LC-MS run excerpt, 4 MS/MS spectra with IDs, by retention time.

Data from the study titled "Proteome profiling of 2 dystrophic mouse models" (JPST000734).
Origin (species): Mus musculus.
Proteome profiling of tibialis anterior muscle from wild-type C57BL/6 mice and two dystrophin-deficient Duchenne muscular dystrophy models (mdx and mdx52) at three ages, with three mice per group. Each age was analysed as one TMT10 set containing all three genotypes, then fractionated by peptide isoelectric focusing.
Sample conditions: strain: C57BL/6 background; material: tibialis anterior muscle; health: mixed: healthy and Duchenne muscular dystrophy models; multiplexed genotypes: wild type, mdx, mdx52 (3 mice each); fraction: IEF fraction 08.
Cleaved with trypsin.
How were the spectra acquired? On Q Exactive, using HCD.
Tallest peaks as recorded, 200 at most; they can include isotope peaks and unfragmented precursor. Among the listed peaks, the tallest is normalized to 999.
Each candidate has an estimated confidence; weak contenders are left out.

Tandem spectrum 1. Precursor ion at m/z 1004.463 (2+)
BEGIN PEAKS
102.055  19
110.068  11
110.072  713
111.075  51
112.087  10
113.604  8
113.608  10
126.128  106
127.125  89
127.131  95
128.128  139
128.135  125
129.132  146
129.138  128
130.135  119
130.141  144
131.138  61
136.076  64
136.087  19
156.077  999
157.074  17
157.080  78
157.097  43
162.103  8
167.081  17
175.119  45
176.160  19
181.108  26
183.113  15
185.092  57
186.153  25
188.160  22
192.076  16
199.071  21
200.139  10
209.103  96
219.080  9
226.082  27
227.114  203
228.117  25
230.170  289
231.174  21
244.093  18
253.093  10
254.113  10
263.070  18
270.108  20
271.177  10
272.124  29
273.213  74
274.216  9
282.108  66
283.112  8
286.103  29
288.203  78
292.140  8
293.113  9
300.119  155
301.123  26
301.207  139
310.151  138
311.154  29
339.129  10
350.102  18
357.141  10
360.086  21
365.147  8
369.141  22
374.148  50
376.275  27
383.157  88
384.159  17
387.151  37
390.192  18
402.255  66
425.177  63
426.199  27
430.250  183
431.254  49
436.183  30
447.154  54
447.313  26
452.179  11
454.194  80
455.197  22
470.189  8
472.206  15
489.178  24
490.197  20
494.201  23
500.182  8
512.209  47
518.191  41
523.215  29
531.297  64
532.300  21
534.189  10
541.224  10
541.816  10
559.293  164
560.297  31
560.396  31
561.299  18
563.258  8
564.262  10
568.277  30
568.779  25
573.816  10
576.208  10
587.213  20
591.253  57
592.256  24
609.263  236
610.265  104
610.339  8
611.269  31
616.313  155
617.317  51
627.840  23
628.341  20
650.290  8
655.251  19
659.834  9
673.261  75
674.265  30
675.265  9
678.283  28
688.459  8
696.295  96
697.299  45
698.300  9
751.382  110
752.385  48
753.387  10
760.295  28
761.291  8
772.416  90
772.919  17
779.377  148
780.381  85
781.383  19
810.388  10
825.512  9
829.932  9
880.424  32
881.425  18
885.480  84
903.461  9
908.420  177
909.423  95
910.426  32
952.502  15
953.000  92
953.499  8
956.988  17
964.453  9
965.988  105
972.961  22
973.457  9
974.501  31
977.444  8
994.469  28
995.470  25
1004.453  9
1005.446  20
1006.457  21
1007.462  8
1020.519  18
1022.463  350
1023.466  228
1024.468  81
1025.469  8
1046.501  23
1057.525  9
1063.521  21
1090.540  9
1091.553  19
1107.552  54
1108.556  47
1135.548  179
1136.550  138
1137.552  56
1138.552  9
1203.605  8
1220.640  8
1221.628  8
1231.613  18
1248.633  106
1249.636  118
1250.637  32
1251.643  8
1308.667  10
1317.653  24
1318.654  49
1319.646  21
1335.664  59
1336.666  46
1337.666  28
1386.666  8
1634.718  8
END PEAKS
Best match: [+229.1629]-AEEGYENLLSPSDM[+15.9949]AH, 0.99
Matched peaks: [(102.055, "Imm-E"), (110.072, "Imm-H"), (111.075, "Imm-H isotope"), (126.128, "tag reporter"), (127.125, "tag reporter"), (127.131, "tag reporter"), (128.128, "tag reporter"), (128.135, "tag reporter"), (129.132, "tag reporter"), (129.138, "tag reporter"), (130.135, "tag reporter"), (130.141, "tag reporter"), (131.138, "tag reporter"), (136.076, "Imm-Y"), (156.077, "y1"), (157.080, "y1 isotope"), (157.097, "int SP-CO"), (167.081, "int SP-H2O"), (185.092, "int SP"), (209.103, "y2-H2O"), (219.080, "int M[+15.9949]A"), (226.082, "int EN-H2O"), (227.114, "y2"), (228.117, "y2 isotope"), (230.170, "intact tag"), (231.174, "intact tag isotope"), (244.093, "int EN"), (254.113, "int SPS-H2O"), (263.070, "int DM[+15.9949]"), (272.124, "int SPS"), (273.213, "a1"), (274.216, "a1 isotope"), (282.108, "int PSD-H2O"), (283.112, "int PSD-H2O isotope"), (293.113, "int YE"), (300.119, "int PSD"), (301.123, "int PSD isotope"), (301.207, "b1"), (310.151, "y3-CH4SO"), (311.154, "y3-CH4SO isotope"), (350.102, "int SDM[+15.9949]"), (374.148, "y3"), (387.151, "int SPSD"), (402.255, "a2"), (425.177, "y4-CH4SO"), (430.250, "b2"), (431.254, "b2 isotope"), (447.154, "int PSDM[+15.9949]"), (489.178, "y4"), (512.209, "y5-CH4SO"), (518.191, "int PSDM[+15.9949]A"), (531.297, "a3"), (532.300, "a3 isotope"), (559.293, "b3"), (560.297, "b3 isotope"), (561.299, "b3 2nd isotope"), (576.208, "y5"), (609.263, "y6-CH4SO"), (610.265, "y6-CH4SO isotope"), (611.269, "y6-CH4SO 2nd isotope"), (616.313, "b4"), (617.317, "b4 isotope"), (655.251, "y6-H2O"), (673.261, "y6"), (674.265, "y6 isotope"), (675.265, "y6 2nd isotope"), (696.295, "y7-CH4SO"), (697.299, "y7-CH4SO isotope"), (698.300, "y7-CH4SO 2nd isotope"), (751.382, "a5"), (752.385, "a5 isotope"), (753.387, "a5 2nd isotope"), (760.295, "y7"), (761.291, "y7 isotope"), (779.377, "b5"), (780.381, "b5 isotope"), (781.383, "b5 2nd isotope"), (880.424, "a6"), (881.425, "a6 isotope"), (908.420, "b6"), (909.423, "b6 isotope"), (910.426, "b6 2nd isotope"), (994.469, "a7"), (995.470, "a7 isotope"), (1022.463, "b7"), (1023.466, "b7 isotope"), (1024.468, "b7 2nd isotope"), (1025.469, "b7 3rd isotope"), (1107.552, "a8"), (1108.556, "a8 isotope"), (1135.548, "b8"), (1136.550, "b8 isotope"), (1137.552, "b8 2nd isotope"), (1138.552, "b8 3rd isotope"), (1220.640, "a9"), (1231.613, "b9-NH3"), (1248.633, "b9"), (1249.636, "b9 isotope"), (1250.637, "b9 2nd isotope"), (1251.643, "b9 3rd isotope"), (1317.653, "b10-H2O"), (1335.664, "b10"), (1336.666, "b10 isotope"), (1337.666, "b10 2nd isotope")]

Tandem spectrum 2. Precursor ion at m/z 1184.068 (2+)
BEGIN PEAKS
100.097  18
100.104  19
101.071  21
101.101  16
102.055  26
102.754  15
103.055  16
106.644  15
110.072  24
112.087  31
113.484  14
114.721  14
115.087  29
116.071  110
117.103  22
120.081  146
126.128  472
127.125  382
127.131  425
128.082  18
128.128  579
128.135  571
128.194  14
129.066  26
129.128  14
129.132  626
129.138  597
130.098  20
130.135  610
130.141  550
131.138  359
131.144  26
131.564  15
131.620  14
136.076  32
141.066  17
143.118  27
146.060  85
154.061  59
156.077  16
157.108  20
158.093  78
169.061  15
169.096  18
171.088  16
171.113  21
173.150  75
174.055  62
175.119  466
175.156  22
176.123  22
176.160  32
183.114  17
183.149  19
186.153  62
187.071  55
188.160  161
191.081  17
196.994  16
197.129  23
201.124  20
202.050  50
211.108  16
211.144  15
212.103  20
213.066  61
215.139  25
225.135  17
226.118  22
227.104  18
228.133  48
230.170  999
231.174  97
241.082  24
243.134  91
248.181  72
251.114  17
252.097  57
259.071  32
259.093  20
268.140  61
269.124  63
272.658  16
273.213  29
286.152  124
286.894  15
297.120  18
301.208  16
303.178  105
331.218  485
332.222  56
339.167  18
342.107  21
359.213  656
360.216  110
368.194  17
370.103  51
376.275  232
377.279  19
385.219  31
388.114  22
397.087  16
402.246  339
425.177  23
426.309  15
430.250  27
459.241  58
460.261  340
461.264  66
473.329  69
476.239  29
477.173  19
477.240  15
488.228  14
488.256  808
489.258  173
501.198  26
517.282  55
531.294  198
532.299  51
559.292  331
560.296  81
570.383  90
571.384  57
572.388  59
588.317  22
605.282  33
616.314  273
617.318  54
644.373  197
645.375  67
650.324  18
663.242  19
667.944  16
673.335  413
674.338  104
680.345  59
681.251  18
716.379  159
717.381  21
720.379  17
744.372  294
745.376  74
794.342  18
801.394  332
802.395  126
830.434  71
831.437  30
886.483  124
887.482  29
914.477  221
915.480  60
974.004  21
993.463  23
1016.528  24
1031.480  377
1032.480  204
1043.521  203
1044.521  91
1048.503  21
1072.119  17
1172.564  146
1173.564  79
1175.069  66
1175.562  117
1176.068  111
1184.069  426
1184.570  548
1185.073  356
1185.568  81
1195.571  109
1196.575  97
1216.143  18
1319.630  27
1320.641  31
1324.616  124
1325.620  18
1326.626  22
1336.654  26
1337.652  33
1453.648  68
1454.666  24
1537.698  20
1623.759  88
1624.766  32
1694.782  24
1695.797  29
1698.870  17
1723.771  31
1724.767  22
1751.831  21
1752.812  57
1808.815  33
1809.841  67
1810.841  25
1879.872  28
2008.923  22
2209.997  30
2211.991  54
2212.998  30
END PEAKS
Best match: [+229.1629]-EEAGGAGLEEFW[+31.9898]GELEVQR, 0.90
Matched peaks: [(101.071, "Imm-Q"), (102.055, "Imm-E"), (112.087, "Imm-R-NH3"), (120.081, "Imm-F"), (126.128, "tag reporter"), (127.125, "tag reporter"), (127.131, "tag reporter"), (128.128, "tag reporter"), (128.135, "tag reporter"), (129.066, "int AG"), (129.128, "tag reporter"), (129.132, "tag reporter"), (129.138, "tag reporter"), (130.135, "tag reporter"), (130.141, "tag reporter"), (131.138, "tag reporter"), (131.144, "tag reporter"), (143.118, "int GL-CO"), (157.108, "y1-H2O"), (158.093, "y1-NH3"), (169.061, "int GE-H2O"), (171.113, "int GL"), (175.119, "y1"), (176.123, "y1 isotope"), (187.071, "int GE"), (215.139, "int LE-CO"), (228.133, "int VQ"), (230.170, "intact tag"), (231.174, "intact tag isotope"), (241.082, "int EE-H2O"), (243.134, "int LE"), (259.093, "int EE"), (286.152, "y2-NH3"), (303.178, "y2"), (331.218, "a1"), (332.222, "a1 isotope"), (359.213, "b1"), (360.216, "b1 isotope"), (385.219, "y3-NH3"), (402.246, "y3"), (460.261, "a2"), (461.264, "a2 isotope"), (488.256, "b2"), (489.258, "b2 isotope"), (531.294, "y4"), (532.299, "y4 isotope"), (559.292, "b3"), (560.296, "b3 isotope"), (588.317, "a4"), (616.314, "b4"), (617.318, "b4 isotope"), (644.373, "y5"), (645.375, "y5 isotope"), (673.335, "b5"), (674.338, "b5 isotope"), (716.379, "a6"), (717.381, "a6 isotope"), (744.372, "b6"), (745.376, "b6 isotope"), (801.394, "b7"), (802.395, "b7 isotope"), (830.434, "y7"), (831.437, "y7 isotope"), (886.483, "a8"), (887.482, "a8 isotope"), (914.477, "b8"), (915.480, "b8 isotope"), (1031.480, "y8-NH3"), (1032.480, "y8-NH3 isotope"), (1043.521, "b9"), (1044.521, "b9 isotope"), (1048.503, "y8"), (1172.564, "b10"), (1173.564, "b10 isotope"), (1175.069, "parent-H2O^2+"), (1175.562, "parent-NH3^2+"), (1176.068, "parent-NH3^2+ isotope"), (1184.069, "parent^2+"), (1184.570, "parent^2+ isotope"), (1185.073, "parent^2+ 2nd isotope"), (1185.568, "parent^2+ 3rd isotope"), (1195.571, "y9"), (1196.575, "y9 isotope"), (1319.630, "b11"), (1320.641, "b11 isotope"), (1324.616, "y10"), (1325.620, "y10 isotope"), (1326.626, "y10 2nd isotope"), (1453.648, "y11"), (1537.698, "b12"), (1623.759, "y13"), (1624.766, "y13 isotope"), (1723.771, "b14"), (1724.767, "b14 isotope"), (1751.831, "y15"), (1879.872, "y17"), (2008.923, "y18")]

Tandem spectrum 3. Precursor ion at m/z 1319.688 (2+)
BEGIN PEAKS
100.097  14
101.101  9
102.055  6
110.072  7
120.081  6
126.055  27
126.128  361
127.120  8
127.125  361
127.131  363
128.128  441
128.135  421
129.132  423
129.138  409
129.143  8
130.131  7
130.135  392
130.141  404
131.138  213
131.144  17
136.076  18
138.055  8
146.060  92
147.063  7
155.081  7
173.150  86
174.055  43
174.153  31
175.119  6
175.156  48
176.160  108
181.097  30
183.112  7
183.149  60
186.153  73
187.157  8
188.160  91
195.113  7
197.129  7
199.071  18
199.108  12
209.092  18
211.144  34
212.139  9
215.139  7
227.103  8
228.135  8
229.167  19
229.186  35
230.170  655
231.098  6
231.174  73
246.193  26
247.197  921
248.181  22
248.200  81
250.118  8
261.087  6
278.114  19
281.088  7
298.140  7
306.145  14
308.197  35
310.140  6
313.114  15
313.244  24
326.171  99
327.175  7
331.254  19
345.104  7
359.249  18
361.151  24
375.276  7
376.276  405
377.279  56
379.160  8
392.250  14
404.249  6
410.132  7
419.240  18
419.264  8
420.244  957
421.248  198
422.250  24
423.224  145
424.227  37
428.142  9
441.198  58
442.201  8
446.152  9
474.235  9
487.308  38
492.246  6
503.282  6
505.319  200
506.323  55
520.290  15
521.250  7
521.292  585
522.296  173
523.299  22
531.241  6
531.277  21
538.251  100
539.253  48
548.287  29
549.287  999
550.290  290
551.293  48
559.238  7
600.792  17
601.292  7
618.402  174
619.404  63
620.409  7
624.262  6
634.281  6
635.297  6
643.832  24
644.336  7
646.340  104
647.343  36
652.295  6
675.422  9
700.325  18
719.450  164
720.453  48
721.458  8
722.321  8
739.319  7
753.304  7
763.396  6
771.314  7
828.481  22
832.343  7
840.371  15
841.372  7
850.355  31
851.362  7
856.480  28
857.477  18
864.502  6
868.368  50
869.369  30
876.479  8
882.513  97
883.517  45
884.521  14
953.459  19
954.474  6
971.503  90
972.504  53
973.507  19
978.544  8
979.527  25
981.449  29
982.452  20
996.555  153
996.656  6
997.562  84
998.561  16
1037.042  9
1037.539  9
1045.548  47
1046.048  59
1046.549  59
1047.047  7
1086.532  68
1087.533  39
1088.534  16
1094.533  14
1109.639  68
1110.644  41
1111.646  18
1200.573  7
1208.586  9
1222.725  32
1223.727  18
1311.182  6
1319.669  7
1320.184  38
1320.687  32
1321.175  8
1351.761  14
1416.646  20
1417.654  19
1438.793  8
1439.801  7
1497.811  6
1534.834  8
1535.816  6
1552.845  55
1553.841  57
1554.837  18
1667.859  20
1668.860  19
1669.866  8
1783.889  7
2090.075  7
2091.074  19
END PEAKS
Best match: [+229.1629]-W[+3.9949]EPPLDDGGSEIINYTLEK[+229.1629], 0.90
Matched peaks: [(102.055, "Imm-E"), (126.128, "tag reporter"), (127.120, "tag reporter"), (127.125, "tag reporter"), (127.131, "tag reporter"), (128.128, "tag reporter"), (128.135, "tag reporter"), (129.132, "tag reporter"), (129.138, "tag reporter"), (129.143, "tag reporter"), (130.131, "tag reporter"), (130.135, "tag reporter"), (130.141, "tag reporter"), (131.138, "tag reporter"), (131.144, "tag reporter"), (136.076, "Imm-Y"), (183.149, "int PL-CO"), (195.113, "int PP"), (197.129, "int TL-H2O"), (199.108, "int EP-CO"), (209.092, "int EP-H2O"), (211.144, "int PL"), (215.139, "int TL"), (227.103, "int EP"), (228.135, "int IN"), (230.170, "intact tag"), (231.174, "intact tag isotope"), (250.118, "int NY-CO"), (278.114, "int NY"), (308.197, "int PPL"), (326.171, "int PLD"), (327.175, "int PLD isotope"), (345.104, "int DDGG"), (359.249, "y1-NH3"), (361.151, "int NYT-H2O"), (376.276, "y1"), (377.279, "y1 isotope"), (379.160, "int NYT"), (392.250, "a1"), (420.244, "b1"), (421.248, "b1 isotope"), (422.250, "b1 2nd isotope"), (423.224, "int PPLD"), (424.227, "int PPLD isotope"), (441.198, "int PLDD"), (442.201, "int PLDD isotope"), (487.308, "y2-H2O"), (492.246, "int INYT"), (505.319, "y2"), (506.323, "y2 isotope"), (521.292, "a2"), (522.296, "a2 isotope"), (523.299, "a2 2nd isotope"), (531.277, "b2-H2O"), (538.251, "int PPLDD"), (539.253, "int PPLDD isotope"), (549.287, "b2"), (550.290, "b2 isotope"), (551.293, "b2 2nd isotope"), (618.402, "y3"), (619.404, "y3 isotope"), (620.409, "y3 2nd isotope"), (646.340, "b3"), (647.343, "b3 isotope"), (719.450, "y4"), (720.453, "y4 isotope"), (721.458, "y4 2nd isotope"), (828.481, "a5"), (856.480, "b5"), (857.477, "b5 isotope"), (864.502, "y5-H2O"), (882.513, "y5"), (883.517, "y5 isotope"), (884.521, "y5 2nd isotope"), (971.503, "b6"), (972.504, "b6 isotope"), (973.507, "b6 2nd isotope"), (978.544, "y6-H2O"), (979.527, "y6-NH3"), (996.555, "y6"), (997.562, "y6 isotope"), (998.561, "y6 2nd isotope"), (1037.042, "y17-NH3^2+"), (1037.539, "y17-NH3^2+ isotope"), (1045.548, "y17^2+"), (1046.048, "y17^2+ isotope"), (1046.549, "y17^2+ 2nd isotope"), (1047.047, "y17^2+ 3rd isotope"), (1086.532, "b7"), (1087.533, "b7 isotope"), (1088.534, "b7 2nd isotope"), (1109.639, "y7"), (1110.644, "y7 isotope"), (1111.646, "y7 2nd isotope"), (1200.573, "b9"), (1222.725, "y8"), (1223.727, "y8 isotope"), (1311.182, "parent-NH3^2+"), (1351.761, "y9"), (1416.646, "b11"), (1417.654, "b11 isotope"), (1438.793, "y10"), (1439.801, "y10 isotope"), (1534.834, "y12-H2O"), (1535.816, "y12-NH3"), (1552.845, "y12"), (1553.841, "y12 isotope"), (1554.837, "y12 2nd isotope"), (1667.859, "y13"), (1668.860, "y13 isotope"), (1669.866, "y13 2nd isotope"), (2090.075, "y17")]

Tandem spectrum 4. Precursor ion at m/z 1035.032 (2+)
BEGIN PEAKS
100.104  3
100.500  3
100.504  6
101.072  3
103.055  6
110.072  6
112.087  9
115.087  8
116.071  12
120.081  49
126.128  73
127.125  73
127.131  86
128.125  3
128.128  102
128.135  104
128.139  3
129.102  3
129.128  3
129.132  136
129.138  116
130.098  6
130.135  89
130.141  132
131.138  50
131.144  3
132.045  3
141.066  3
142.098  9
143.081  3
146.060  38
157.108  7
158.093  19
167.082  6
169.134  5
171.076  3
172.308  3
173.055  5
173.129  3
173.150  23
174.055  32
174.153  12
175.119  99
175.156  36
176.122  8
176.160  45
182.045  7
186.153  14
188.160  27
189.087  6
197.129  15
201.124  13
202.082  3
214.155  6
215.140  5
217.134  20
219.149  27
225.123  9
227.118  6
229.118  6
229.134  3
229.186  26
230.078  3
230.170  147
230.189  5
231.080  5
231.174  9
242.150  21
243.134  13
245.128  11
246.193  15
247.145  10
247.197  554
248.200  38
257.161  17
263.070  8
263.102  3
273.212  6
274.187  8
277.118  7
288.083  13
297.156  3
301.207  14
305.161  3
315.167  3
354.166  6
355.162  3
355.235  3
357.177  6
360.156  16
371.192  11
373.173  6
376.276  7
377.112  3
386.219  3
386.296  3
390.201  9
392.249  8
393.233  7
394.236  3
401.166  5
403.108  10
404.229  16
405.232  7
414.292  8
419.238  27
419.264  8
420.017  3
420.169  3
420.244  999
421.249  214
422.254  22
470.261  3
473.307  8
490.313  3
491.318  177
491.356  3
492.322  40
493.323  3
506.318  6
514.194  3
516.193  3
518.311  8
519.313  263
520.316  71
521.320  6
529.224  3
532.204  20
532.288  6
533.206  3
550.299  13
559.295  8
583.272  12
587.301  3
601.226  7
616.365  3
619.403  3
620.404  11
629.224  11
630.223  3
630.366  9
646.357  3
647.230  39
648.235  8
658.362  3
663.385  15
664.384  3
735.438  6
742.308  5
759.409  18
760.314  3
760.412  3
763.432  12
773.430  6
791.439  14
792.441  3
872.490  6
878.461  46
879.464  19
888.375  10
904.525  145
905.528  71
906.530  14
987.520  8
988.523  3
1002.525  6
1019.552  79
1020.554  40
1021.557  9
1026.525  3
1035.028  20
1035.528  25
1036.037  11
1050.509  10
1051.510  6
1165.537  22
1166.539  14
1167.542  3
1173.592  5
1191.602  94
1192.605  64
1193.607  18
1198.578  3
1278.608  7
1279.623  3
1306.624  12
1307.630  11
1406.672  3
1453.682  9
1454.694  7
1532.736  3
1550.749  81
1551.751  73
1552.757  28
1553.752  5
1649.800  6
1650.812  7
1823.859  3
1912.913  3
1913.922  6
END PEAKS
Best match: [+229.1629]-W[+3.9949]VPFDGDDIQLEFVR, 0.90
Matched peaks: [(101.072, "Imm-Q"), (112.087, "Imm-R-NH3"), (120.081, "Imm-F"), (126.128, "tag reporter"), (127.125, "tag reporter"), (127.131, "tag reporter"), (128.125, "tag reporter"), (128.128, "tag reporter"), (128.135, "tag reporter"), (128.139, "tag reporter"), (129.128, "tag reporter"), (129.132, "tag reporter"), (129.138, "tag reporter"), (130.135, "tag reporter"), (130.141, "tag reporter"), (131.138, "tag reporter"), (131.144, "tag reporter"), (157.108, "y1-H2O"), (158.093, "y1-NH3"), (169.134, "int VP-CO"), (173.055, "int DG"), (175.119, "y1"), (176.122, "y1 isotope"), (197.129, "int VP"), (201.124, "int DI-CO"), (214.155, "int IQ-CO"), (215.140, "int LE-CO"), (217.134, "int PF-CO"), (219.149, "int FV-CO"), (225.123, "int LE-H2O"), (229.118, "int DI"), (230.170, "intact tag"), (231.174, "intact tag isotope"), (242.150, "int IQ"), (243.134, "int LE"), (245.128, "int PF"), (247.145, "int FV"), (257.161, "y2-NH3"), (263.102, "int FD"), (274.187, "y2"), (277.118, "int EF"), (288.083, "int DGD"), (355.235, "int IQL"), (357.177, "int DIQ"), (360.156, "int PFD"), (371.192, "int QLE"), (390.201, "int LEF"), (392.249, "a1"), (401.166, "int GDDI"), (403.108, "int DGDD"), (404.229, "y3-NH3"), (405.232, "y3-NH3 isotope"), (420.244, "b1"), (421.249, "b1 isotope"), (422.254, "b1 2nd isotope"), (470.261, "int DIQL"), (491.318, "a2"), (492.322, "a2 isotope"), (493.323, "a2 2nd isotope"), (519.313, "b2"), (520.316, "b2 isotope"), (521.320, "b2 2nd isotope"), (532.204, "int PFDGD"), (532.288, "y4-H2O"), (533.206, "int PFDGD isotope"), (550.299, "y4"), (587.301, "y10-H2O^2+"), (616.365, "b3"), (646.357, "y5-NH3"), (647.230, "int PFDGDD"), (648.235, "int PFDGDD isotope"), (663.385, "y5"), (664.384, "y5 isotope"), (735.438, "a4"), (763.432, "b4"), (773.430, "y6-H2O"), (791.439, "y6"), (792.441, "y6 isotope"), (878.461, "b5"), (879.464, "b5 isotope"), (904.525, "y7"), (905.528, "y7 isotope"), (906.530, "y7 2nd isotope"), (1002.525, "y8-NH3"), (1019.552, "y8"), (1020.554, "y8 isotope"), (1021.557, "y8 2nd isotope"), (1026.525, "parent-NH3^2+"), (1035.028, "parent^2+"), (1035.528, "parent^2+ isotope"), (1036.037, "parent^2+ 2nd isotope"), (1050.509, "b7"), (1051.510, "b7 isotope"), (1165.537, "b8"), (1166.539, "b8 isotope"), (1167.542, "b8 2nd isotope"), (1173.592, "y10-H2O"), (1191.602, "y10"), (1192.605, "y10 isotope"), (1193.607, "y10 2nd isotope"), (1306.624, "y11"), (1307.630, "y11 isotope"), (1406.672, "b10"), (1532.736, "y13-H2O"), (1550.749, "y13"), (1551.751, "y13 isotope"), (1552.757, "y13 2nd isotope"), (1553.752, "y13 3rd isotope")]